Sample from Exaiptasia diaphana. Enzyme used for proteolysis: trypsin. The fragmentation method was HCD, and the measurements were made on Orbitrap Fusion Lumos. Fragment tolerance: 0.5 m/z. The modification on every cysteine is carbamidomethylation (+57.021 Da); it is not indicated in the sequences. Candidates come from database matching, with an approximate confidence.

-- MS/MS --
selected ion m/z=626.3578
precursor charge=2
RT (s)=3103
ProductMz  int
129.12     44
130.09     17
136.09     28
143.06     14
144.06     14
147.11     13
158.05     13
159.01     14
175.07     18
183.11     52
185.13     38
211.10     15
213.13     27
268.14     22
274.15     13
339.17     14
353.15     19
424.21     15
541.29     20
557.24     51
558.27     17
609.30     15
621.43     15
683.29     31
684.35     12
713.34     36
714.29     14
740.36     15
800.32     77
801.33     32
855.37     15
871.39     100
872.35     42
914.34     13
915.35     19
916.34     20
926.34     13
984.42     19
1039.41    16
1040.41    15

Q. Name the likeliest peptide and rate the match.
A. LGPIASGVPGEVR 99%

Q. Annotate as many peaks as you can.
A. 871.39: y9+, 800.32: y8+, 557.24: y5+, 872.35: y9+ isotope, 713.34: y7+, 801.33: y8+ isotope, 268.14: b3+, 541.29: y11++, 984.42: y10+, 353.15: a4+, 175.07: y1+, 558.27: y5+ isotope, 424.21: a5+, 714.29: y7+ isotope, 143.06: a2+, 274.15: y2+, 158.05: y1-NH3+

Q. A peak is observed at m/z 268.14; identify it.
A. Ion: b3+. m/z: 268.14. Corresponds to the first 3 residues (LGP), charge 1+.

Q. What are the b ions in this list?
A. b3.

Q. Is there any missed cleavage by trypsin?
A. No site was missed.